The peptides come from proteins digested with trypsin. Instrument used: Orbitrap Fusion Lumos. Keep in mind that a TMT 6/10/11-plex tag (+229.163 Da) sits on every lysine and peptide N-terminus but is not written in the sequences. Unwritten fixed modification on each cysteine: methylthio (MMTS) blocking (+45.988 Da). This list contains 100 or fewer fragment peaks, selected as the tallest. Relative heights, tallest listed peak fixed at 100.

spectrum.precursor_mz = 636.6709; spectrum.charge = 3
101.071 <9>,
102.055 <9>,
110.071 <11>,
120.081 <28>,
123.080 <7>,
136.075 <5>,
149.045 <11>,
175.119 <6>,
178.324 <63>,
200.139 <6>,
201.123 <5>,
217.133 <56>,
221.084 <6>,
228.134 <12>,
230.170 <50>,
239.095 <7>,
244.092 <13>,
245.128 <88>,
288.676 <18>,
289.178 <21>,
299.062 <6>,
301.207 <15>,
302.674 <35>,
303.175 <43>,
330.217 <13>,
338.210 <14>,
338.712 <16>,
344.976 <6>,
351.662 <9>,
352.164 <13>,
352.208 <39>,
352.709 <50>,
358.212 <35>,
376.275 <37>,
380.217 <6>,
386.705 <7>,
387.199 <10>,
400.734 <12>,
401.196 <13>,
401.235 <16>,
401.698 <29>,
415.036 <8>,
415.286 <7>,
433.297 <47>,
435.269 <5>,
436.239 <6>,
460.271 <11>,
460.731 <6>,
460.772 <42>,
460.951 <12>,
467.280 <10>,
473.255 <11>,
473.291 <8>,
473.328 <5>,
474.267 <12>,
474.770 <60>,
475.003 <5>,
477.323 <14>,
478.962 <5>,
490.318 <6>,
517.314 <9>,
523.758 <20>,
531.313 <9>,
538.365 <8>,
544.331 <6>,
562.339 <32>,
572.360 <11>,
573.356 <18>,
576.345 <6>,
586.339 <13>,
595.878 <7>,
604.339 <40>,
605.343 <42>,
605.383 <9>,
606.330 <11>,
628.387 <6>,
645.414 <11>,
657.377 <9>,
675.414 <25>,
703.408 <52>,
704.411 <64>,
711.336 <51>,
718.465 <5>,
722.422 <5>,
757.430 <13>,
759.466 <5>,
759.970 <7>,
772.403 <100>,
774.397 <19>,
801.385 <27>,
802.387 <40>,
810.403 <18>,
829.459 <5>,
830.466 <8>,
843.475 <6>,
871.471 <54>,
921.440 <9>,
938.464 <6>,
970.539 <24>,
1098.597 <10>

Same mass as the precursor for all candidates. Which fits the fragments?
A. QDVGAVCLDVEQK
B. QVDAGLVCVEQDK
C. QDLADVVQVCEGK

Choice C (QDLADVVQVCEGK).

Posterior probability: 0.99
Marked peaks: imm Q at 101.07; imm E at 102.06; intact tag at 230.17; y1 at 376.28; y2-H2O at 415.29; y2 at 433.30; y6-H2O++ at 460.73; b2 at 473.26; y3-H2O at 544.33; y3 at 562.34; b3 at 586.34; b4 at 657.38; y4 at 711.34; b5 at 772.40; y5 at 810.40; a6 at 843.48; b6 at 871.47; y6-NH3 at 921.44; y6 at 938.46; b7 at 970.54; b8 at 1098.60